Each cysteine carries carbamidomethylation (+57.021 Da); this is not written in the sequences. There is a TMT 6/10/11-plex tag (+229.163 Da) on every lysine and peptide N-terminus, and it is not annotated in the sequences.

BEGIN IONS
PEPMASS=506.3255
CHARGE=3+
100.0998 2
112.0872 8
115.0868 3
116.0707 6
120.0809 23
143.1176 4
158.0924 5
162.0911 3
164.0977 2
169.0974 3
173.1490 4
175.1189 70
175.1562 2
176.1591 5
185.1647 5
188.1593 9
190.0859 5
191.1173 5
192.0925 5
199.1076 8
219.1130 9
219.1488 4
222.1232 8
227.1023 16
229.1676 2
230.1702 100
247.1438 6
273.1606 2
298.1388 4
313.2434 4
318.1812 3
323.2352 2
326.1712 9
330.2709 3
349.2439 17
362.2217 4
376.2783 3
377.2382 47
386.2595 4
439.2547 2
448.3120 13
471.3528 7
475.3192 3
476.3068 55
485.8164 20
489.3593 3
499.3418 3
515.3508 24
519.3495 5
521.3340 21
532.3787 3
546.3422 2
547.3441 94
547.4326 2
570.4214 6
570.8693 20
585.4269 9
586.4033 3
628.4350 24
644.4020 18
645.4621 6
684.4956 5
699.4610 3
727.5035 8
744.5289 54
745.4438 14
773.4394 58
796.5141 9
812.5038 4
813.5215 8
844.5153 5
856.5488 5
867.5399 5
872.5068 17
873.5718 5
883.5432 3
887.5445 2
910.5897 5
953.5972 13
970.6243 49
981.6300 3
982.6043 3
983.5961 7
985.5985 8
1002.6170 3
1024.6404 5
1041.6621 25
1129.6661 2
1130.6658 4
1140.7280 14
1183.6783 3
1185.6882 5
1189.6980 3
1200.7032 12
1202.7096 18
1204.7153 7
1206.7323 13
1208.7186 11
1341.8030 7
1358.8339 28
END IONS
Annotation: 112.0872 = R-NH3 immonium, 120.0809 = F immonium, 158.0924 = y1-NH3, 169.0974 = AP internal, 175.1189 = y1, 199.1076 = PE-CO internal, 227.1023 = PE internal, 230.1702 = tag ion, 298.1388 = APE internal, 323.2352 = y3 2+, 326.1712 = PEV internal, 349.2439 = a1, 377.2382 = b1, 439.2547 = PEVL internal, 448.3120 = a2, 471.3528 = LK internal, 476.3068 = b2, 485.8164 = y6 2+, 515.3508 = y2-NH3, 519.3495 = a3, 521.3340 = y7 2+, 532.3787 = y2, 547.3441 = b3, 570.4214 = VLK internal, 570.8693 = y8 2+, 628.4350 = y3-NH3, 644.4020 = b4, 645.4621 = y3, 699.4610 = EVLK internal, 727.5035 = y4-NH3, 744.5289 = y4, 745.4438 = a5, 773.4394 = b5, 796.5141 = PEVLK internal, 844.5153 = a6, 856.5488 = y5-NH3, 872.5068 = b6, 873.5718 = y5, 953.5972 = y6-NH3, 970.6243 = y6, 985.5985 = b7, 1024.6404 = y7-NH3, 1041.6621 = y7, 1140.7280 = y8
Best candidate: FVAPEVLKR 99%
Modified residues: only the fixed ones; Molecular formula: C66[13C]8H123N15[15N]2O16; Calculated mass: 1515.9543 Da; Mass error: +0.3 ppm; Share of listed intensity explained: 76%; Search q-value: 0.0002; Peptide ends: one end was not made by the enzyme; Order taken from the database: none

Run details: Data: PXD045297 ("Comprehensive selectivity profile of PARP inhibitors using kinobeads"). Sample from Homo sapiens. Enzyme used for proteolysis: trypsin.